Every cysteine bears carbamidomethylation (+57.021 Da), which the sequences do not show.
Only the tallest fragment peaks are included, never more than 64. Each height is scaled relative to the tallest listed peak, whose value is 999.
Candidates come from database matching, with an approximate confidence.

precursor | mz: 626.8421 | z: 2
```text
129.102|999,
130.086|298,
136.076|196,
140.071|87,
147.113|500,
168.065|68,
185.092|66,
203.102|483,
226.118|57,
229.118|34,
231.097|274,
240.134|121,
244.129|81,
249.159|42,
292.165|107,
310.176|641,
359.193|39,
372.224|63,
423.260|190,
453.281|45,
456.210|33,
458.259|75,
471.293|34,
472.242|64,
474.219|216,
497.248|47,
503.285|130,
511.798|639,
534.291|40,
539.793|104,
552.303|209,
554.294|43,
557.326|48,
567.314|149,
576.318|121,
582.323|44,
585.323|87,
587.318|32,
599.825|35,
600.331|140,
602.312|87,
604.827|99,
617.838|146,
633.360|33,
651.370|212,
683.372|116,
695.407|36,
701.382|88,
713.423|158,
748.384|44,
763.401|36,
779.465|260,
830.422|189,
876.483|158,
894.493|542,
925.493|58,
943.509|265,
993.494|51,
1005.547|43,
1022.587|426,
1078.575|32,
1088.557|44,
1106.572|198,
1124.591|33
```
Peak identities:
| m/z | ion |
|---|---|
| 147.113 | y1 |
| 310.176 | y2 |
| 423.260 | y3 |
| 552.303 | y4 |
| 651.370 | y5 |
| 779.465 | y6 |
| 894.493 | y7 |
| 1022.587 | y8 |
| 511.798 | y8(2+) |
| 576.318 | y9(2+) |
| 231.097 | b2 |
| 359.193 | b3 |
| 474.219 | b4 |
| 602.312 | b5 |
| 701.382 | b6 |
| 830.422 | b7 |
| 943.509 | b8 |
| 1106.572 | b9 |
| 129.102 | y1-18 |
| 130.086 | y1-17 |
| 292.165 | y2-18 |
| 534.291 | y4-18 |
| 633.360 | y5-18 |
| 876.483 | y7-18 |
| 503.285 | y8-17(2+) |
| 567.314 | y9-18(2+) |
| 456.210 | b4-18 |
| 683.372 | b6-18 |
| 925.493 | b8-18 |
| 1088.557 | b9-18 |
| 203.102 | a2 |
| 1078.575 | a9 |
| 617.838 | precursor-18(2+) |
| 229.118 | int(VE) |
| 244.129 | int(KD) |
| 372.224 | int(KDK) |
| 471.293 | int(KDKV) |
| 472.242 | int(DKVE) |
| 136.076 | Imm-Y |
First choice: TEKDKVEIYK, probability 99%
Modifications: none | Chemical formula: C56H93N13O19 | Bonds covered: 9 of 9 | Protein match: Exosome complex component CSL4 (EXOSC1, Q9Y3B2) | Position in protein: 111-120 | Taxon: Homo sapiens | Measured neutral mass: 1251.670 Da | Stretches of unproven order: none

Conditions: Material from Homo sapiens was analysed. Precursor fragmentation: HCD.